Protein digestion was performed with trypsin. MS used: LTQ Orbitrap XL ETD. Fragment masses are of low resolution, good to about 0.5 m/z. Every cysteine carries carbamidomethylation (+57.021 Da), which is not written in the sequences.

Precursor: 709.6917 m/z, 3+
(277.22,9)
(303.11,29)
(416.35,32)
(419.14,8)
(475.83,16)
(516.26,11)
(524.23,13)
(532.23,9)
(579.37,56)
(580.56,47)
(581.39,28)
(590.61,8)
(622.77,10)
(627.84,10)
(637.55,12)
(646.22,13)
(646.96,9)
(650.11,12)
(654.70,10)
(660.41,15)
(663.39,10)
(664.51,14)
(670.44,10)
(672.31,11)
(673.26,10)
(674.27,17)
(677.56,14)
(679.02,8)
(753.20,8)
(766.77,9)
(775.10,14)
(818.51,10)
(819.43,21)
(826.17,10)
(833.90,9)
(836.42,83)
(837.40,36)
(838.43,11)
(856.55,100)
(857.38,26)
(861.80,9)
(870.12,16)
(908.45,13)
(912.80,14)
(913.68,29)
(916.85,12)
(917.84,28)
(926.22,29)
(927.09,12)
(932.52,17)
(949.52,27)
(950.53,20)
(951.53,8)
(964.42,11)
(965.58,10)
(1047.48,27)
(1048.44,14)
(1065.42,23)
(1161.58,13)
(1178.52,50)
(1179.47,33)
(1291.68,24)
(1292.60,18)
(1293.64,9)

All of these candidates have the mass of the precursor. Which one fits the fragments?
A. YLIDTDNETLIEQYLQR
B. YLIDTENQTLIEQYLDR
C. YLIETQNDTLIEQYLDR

A

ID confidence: firm
Interpreted peaks: 277.22 b2; 303.11 y2; 416.35 y3; 524.23 b9-H2O++; 532.23 y8++; 579.37 y4; 646.22 b11++; 775.10 b13++; 819.43 y6-NH3; 836.42 y6; 837.40 y6 isotope; 856.55 b14++; 912.80 b15++; 926.22 y15++; 932.52 y7-NH3; 949.52 y7; 950.53 y7 isotope; 964.42 b8; 1047.48 b9-H2O; 1048.44 b9-H2O isotope; 1065.42 b9; 1178.52 b10; 1179.47 b10 isotope; 1291.68 b11